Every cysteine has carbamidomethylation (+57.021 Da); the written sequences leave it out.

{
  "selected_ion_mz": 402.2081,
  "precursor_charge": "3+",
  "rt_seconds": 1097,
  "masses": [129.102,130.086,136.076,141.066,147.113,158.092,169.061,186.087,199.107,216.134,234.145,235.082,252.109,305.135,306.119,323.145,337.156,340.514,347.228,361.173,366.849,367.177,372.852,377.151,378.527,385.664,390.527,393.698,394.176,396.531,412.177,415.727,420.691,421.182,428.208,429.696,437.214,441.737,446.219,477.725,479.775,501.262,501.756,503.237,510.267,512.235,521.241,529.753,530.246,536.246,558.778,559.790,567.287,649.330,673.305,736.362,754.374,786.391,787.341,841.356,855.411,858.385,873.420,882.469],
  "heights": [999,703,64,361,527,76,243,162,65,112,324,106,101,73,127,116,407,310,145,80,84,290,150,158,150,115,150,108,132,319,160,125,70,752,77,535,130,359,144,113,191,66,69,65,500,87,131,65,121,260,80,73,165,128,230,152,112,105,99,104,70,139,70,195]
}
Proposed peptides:
* ANHYRTDLSK: almost certain
PTMs: none; Molecular formula: C51H81N17O17; Error: +2.4 ppm; Matched intensity: 65%; Cleavages seen: 6 of 9; From protein: Large ribosomal subunit protein eL28 (LOC113499812, A0A7E5W7E8); Location: 101-110; Observed mass: 1203.602 Da; Order taken from the database: Y4-D7
What each peak is:
| m/z | ion |
|---|---|
| 147.113 | y1 |
| 234.145 | y2 |
| 347.228 | y3 |
| 882.469 | y7 |
| 441.737 | y7^2 |
| 510.267 | y8^2 |
| 340.514 | y8^3 |
| 567.287 | y9^2 |
| 378.527 | y9^3 |
| 186.087 | b2 |
| 323.145 | b3 |
| 858.385 | b7 |
| 429.696 | b7^2 |
| 529.753 | b9^2 |
| 129.102 | y1-18 |
| 130.086 | y1-17 |
| 216.134 | y2-18 |
| 501.262 | y8-18^2 |
| 501.756 | y8-17^2 |
| 558.778 | y9-17^2 |
| 169.061 | b2-17 |
| 305.135 | b3-18 |
| 306.119 | b3-17 |
| 841.356 | b7-17 |
| 420.691 | b7-18^2 |
| 421.182 | b7-17^2 |
| 477.725 | b8-17^2 |
| 521.241 | b9-17^2 |
| 158.092 | a2 |
| 396.531 | p-17^3 |
| 252.109 | NH internal |
| 536.246 | YRTD internal |
| 136.076 | imm. Y |

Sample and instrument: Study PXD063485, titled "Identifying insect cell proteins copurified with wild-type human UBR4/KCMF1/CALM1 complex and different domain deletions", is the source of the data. Organism: Trichoplusia ni. Experimental condition: strain: High Five cells; material: purified recombinant human UBR4/KCMF1/CALM1 complex with copurified insect proteins; extract: HisTrap affinity and size-exclusion purification. Proteolytic enzyme: trypsin. Acquisition details: instrument Orbitrap Exploris 480, fragmentation HCD.